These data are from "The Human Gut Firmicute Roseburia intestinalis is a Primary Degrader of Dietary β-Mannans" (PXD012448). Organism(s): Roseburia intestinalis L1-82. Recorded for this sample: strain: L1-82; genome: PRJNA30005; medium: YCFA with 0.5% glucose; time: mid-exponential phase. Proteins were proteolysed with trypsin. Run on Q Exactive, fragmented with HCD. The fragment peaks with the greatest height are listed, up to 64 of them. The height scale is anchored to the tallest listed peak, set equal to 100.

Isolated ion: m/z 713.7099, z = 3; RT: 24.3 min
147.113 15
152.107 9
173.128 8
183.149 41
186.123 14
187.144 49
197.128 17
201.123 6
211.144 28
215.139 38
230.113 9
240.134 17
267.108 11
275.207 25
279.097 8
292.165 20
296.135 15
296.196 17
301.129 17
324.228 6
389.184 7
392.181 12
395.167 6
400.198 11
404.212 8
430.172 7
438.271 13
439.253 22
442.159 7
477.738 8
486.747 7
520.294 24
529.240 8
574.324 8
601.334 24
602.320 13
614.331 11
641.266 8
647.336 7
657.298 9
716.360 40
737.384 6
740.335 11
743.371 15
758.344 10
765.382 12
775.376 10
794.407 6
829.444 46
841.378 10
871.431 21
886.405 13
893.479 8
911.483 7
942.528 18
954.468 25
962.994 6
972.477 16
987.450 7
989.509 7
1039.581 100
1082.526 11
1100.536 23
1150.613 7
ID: LTVYHEQTQPLIDYYKK (confidence 0.99)
Mods: none; Formula: C100H151N23O29; Intensity explained: 81%; Cleavages seen: 13 of 16; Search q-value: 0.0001; Protein match: Adenylate kinase (adk, C7GCY3); Residues: 172-188; Organism: Roseburia intestinalis; Observed mass: 2138.108 Da; Stretches of unproven order: L1-T2, V3-H5
Fragment assignments:
- y_1, 147.113
- TV-CO internal, 173.128
- PL-CO internal, 183.149
- a_2, 187.144
- b_2-H2O, 197.128
- TV internal, 201.123
- PL internal, 211.144
- b_2, 215.139
- QT internal, 230.113
- HE internal, 267.108
- y_2, 275.207
- DY internal, 279.097
- YK internal, 292.165
- b_3-H2O, 296.196
- YH internal, 301.129
- PLI internal, 324.228
- IDY internal, 392.181
- HEQ internal, 395.167
- VYH internal, 400.198
- YHE internal, 430.172
- y_3, 438.271
- PLID internal, 439.253
- DYY internal, 442.159
- b_8-H2O^2+, 477.738
- b_8^2+, 486.747
- y_8^2+, 520.294
- VYHE internal, 529.240
- y_4, 601.334
- PLIDY internal, 602.320
- b_5, 614.331
- y_5, 716.360
- b_6, 743.371
- PLIDYY internal, 765.382
- y_6, 829.444
- b_7, 871.431
- y_7, 942.528
- b_8-H2O, 954.468
- y_15^2+, 962.994
- b_8, 972.477
- y_8, 1039.581
- b_9-H2O, 1082.526
- b_9, 1100.536
- y_9-NH3, 1150.613